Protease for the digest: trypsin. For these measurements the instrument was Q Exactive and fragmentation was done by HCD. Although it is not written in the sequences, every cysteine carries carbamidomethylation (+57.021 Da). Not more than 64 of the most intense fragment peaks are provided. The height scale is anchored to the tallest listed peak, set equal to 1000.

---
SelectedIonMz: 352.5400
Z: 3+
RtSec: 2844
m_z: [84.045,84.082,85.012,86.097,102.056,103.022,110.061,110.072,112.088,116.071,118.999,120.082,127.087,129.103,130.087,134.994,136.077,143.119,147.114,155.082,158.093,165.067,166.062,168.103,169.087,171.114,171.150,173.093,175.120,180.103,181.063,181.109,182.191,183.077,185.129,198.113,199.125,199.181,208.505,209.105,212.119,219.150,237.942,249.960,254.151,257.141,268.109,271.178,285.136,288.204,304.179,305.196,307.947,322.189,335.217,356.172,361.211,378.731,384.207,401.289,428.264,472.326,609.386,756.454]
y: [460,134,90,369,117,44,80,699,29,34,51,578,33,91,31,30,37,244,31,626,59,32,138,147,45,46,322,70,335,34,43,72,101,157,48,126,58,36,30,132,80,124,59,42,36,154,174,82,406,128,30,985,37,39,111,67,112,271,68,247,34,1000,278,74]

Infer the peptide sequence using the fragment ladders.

Given a precursor m/z of 352.5400 and a charge of 3+, the neutral mass equals 1054.598 Da.

We read the y series from the C-terminus, starting from water plus a proton (19.018):
y1 175.120: +156.102 = R
y2 288.204: +113.084 = L/I
y3 401.289: +113.085 = L/I
y4 472.326: +71.037 = A
y5 609.386: +137.060 = H
y6 756.454: +147.068 = F
End of the y ladder to MH+: 299.15 = possibly L/I + W (order not shown)

Combined: [gap 299.15]FHALLR. These steps give only the mass of each gap. Read L as L or I.

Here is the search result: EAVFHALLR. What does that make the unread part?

299.15: EAV, 299.148 by calculation
Total: 1054.592 Da calculated, 1054.598 Da from the precursor.

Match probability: 99%
Interpreted peaks: [(472.326, "y4"), (305.196, "y5++"), (110.072, "imm. H"), (120.082, "imm. F"), (84.045, "imm. E-H2O"), (285.136, "FH internal"), (86.097, "imm. L/I"), (175.120, "y1"), (609.386, "y5"), (378.731, "y6++"), (401.289, "y3"), (143.119, "AV-CO internal"), (183.077, "b2-H2O"), (257.141, "FH-CO internal"), (209.105, "HA internal"), (288.204, "y2"), (102.056, "a1"), (271.178, "y2-NH3"), (756.454, "y6"), (181.109, "HA-CO internal"), (173.093, "a2"), (384.207, "VFH internal"), (356.172, "FHA internal"), (158.093, "y1-NH3"), (185.129, "AL internal"), (171.114, "AV internal"), (322.189, "HAL internal"), (428.264, "y7++"), (112.088, "imm. R-NH3")]